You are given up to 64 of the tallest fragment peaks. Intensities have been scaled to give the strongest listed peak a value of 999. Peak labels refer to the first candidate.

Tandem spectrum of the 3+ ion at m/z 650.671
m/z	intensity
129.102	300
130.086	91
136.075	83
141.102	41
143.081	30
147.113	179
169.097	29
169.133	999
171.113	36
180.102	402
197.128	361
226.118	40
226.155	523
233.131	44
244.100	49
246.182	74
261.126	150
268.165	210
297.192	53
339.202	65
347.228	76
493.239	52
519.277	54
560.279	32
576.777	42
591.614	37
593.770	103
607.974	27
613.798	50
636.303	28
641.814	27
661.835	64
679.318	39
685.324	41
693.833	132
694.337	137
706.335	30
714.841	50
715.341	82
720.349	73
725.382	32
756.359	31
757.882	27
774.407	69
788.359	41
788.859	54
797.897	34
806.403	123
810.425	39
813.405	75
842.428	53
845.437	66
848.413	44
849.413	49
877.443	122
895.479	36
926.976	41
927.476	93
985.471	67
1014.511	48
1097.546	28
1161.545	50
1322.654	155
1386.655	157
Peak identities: y1 at 147.113 | y2 at 246.182 | y3 at 347.228 | y6 at 725.382 | y8 at 927.476 | y9 at 1014.511 | y10 at 1161.545 | y12 at 1386.655 | y12(2+) at 693.833 | y13(2+) at 757.882 | y14(2+) at 806.403 | y16(2+) at 877.443 | y17(2+) at 926.976 | b2 at 197.128 | b3 at 268.165 | b4 at 339.202 | y1-H2O at 129.102 | y1-NH3 at 130.086 | y10-CH4SO at 1097.546 | y11-H2O(2+) at 636.303 | y12-CH4SO at 1322.654 | y12-CH4SO(2+) at 661.835 | y12-NH3(2+) at 685.324 | y14-CH4SO(2+) at 774.407 | y14-NH3(2+) at 797.897 | a2 at 169.133 | internal AP-CO at 141.102 | internal AA at 143.081 | internal AP at 169.097 | internal VA at 171.113 | internal PQ at 226.118 | internal PK at 226.155 | internal APK at 297.192 | imm Y at 136.075 | y12(2+) isotope at 694.337
Suggested sequence: PVAAPKPQM[Oxidation]STTNTYTVK
Confidence: 0.99
Calculated mass: 1948.9928 Da; Intensity explained: 71%; From protein: Protein kinase domain-containing protein (AXG93_4751s1060, A0A176VFW1); Residues: 703-720; Protein's organism: Marchantia polymorpha; Neutral mass: 1948.991 Da

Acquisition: The sample is from Marchantia polymorpha. The proteins were cleaved with trypsin. Acquisition details: instrument Orbitrap Exploris 480, fragmentation HCD.